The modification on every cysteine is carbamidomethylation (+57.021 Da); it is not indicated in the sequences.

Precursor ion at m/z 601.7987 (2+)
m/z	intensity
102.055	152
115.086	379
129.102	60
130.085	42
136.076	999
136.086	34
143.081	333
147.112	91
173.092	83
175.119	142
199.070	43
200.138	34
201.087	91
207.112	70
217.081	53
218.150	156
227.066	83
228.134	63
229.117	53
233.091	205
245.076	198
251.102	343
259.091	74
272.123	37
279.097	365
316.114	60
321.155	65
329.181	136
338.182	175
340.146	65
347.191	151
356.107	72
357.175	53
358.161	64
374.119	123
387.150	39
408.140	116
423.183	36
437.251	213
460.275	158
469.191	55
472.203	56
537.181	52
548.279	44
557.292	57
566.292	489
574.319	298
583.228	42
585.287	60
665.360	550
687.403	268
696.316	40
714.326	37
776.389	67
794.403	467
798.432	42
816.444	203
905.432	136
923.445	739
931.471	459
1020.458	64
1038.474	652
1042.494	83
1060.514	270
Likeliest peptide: AAEDELNIEAK [very strong, 99%]
Modifications: none
Chemical formula: C50H83N13O21
Theoretical neutral mass: 1201.5826 Da
Error: +0.2 ppm
Intensity explained: 41%
Bonds covered: 9 of 10
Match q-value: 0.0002
Precursor neutral mass: 1201.583 Da
Stretches of unproven order: none
Peaks accounted for: 102.055 immonium E; 115.086 a(2); 129.102 y(1)-18; 130.085 y(1)-17; 143.081 b(2); 147.112 y(1); 200.138 y(2)-18; 218.150 y(2); 272.123 b(3); 316.114 int(AED); 329.181 y(3)-18; 347.191 y(3); 356.107 int(EDE-18); 357.175 int(ELN); 358.161 int(DEL); 374.119 int(EDE); 387.150 b(4); 460.275 y(4); 472.203 int(DELN); 557.292 y(5)-17; 574.319 y(5); 687.403 y(6); 798.432 y(7)-18; 816.444 y(7); 931.471 y(8); 1038.474 b(10)-18; 1042.494 y(9)-18; 1060.514 y(9)

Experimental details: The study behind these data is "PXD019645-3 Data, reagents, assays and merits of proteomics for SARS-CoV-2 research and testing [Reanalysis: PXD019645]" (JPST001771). The proteins underwent trypsin digestion. Instrument of acquisition: Orbitrap Fusion Lumos.